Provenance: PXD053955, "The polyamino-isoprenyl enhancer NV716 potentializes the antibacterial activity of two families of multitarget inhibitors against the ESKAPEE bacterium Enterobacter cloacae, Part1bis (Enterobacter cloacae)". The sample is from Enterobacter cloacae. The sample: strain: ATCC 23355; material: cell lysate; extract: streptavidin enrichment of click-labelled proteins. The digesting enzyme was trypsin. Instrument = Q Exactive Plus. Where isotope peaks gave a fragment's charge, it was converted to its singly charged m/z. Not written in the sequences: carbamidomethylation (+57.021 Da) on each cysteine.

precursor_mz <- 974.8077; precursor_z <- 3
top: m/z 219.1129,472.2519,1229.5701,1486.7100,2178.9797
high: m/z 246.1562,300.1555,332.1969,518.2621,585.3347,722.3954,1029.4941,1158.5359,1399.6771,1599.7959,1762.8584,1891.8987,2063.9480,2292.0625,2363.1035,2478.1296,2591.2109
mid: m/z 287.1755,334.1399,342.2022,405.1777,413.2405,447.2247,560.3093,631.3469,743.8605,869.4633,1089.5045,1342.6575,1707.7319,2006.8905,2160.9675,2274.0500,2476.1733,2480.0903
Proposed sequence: FAIIDALN(deam)GDEYLSGLAECFHLPEAR
Confidence in the match: 0.65
Lower-ranked matches: FAIIDALNGDEYLSGLAECFHLPEAR via the M+1 peak (prob. 0.30)
A deamidated peptide is hard to tell from a heavier isotope of the unmodified one.
From protein: Acetate kinase (ackA, A0ABD0BSG2) | Position in protein: 18-43 | Measured neutral mass: 2921.401 Da
Fragment matches (best match): y4 = 472.25, y19 = 2178.98, y13 = 1486.71, y10 = 1229.57, b2 = 219.11, y12 = 1399.68, b3 = 332.20, y18 = 2063.95, y22 = 2478.13, y14 = 1599.80, y20 = 2292.06, y5 = 585.33, y23 = 2591.21, y21 = 2363.10, y15 = 1762.86, y9 = 1158.54, y8 = 1029.49, y2 = 246.16, y6 = 722.40, y16 = 1891.90, int IDA = 300.16, y11 = 1342.66, b6 = 631.35, y7 = 869.46, y19-H2O = 2160.97, int IID = 342.20, y13++ = 743.86, int AIID = 413.24, y20-H2O = 2274.05, b5 = 560.31